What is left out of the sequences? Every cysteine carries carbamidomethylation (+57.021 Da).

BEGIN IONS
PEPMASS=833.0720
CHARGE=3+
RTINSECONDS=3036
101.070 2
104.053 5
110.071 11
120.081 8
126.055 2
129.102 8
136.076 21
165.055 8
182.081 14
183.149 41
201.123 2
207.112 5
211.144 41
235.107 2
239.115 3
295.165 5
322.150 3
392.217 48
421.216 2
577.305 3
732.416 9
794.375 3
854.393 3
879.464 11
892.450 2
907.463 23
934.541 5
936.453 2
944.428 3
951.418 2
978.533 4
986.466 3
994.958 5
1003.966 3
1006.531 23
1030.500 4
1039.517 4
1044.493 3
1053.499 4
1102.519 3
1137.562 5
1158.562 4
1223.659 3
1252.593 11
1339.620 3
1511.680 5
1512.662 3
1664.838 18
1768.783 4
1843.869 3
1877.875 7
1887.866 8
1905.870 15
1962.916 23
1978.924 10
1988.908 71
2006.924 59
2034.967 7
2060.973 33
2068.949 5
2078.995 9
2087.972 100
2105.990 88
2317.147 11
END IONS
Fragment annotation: 2087.972 (b21-H2O) | 2105.990 (b21) | 1988.908 (b20-H2O) | 2006.924 (b20) | 392.217 (y3) | 183.149 (int(PI-CO)) | 211.144 (int(PI)) | 907.463 (b9) | 1006.531 (b10) | 136.076 (imm. Y) | 1905.870 (b19) | 182.081 (y1) | 1252.593 (b12) | 110.071 (imm. H) | 879.464 (a9) | 1978.924 (a20) | 1887.866 (b19-H2O) | 1877.875 (a19) | 104.053 (imm. M) | 1137.562 (b11) | 207.112 (a2) | 994.958 (b20-H2O²⁺) | 295.165 (y2) | 1511.680 (b15) | 1053.499 (b21²⁺) | 978.533 (a10) | 1158.562 (y11) | 944.428 (b19-H2O²⁺) | 1003.966 (b20²⁺) | 239.115 (int(TH)) | 794.375 (b8) | 1044.493 (b21-H2O²⁺) | 1843.869 (y18-H2O) | 1339.620 (b13) | 201.123 (int(VT)) | 235.107 (b2)
Candidates:
* YASGRTTGIVMDSGDGVTHTVPIY (prob. 0.99)
PTMs: none | Chemical formula: C108H169N29O37S | Theoretical neutral mass: 2496.1955 Da | Precursor mass error: -0.5 ppm | Intensity explained: 78% | Backbone bonds with an ion: 13 of 23 | Residues the ladder does not order: Y1-A2, S3-G8, G14-D15, G16-H19

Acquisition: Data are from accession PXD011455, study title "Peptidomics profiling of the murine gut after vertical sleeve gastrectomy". Sample source (organism): Mus musculus. Recorded for this sample: extract: 80% acetonitrile supernatant, HLB solid phase extraction, reduced and alkylated peptides. No enzymatic digestion preceded the measurement of these peptides. Data were collected on Q Exactive.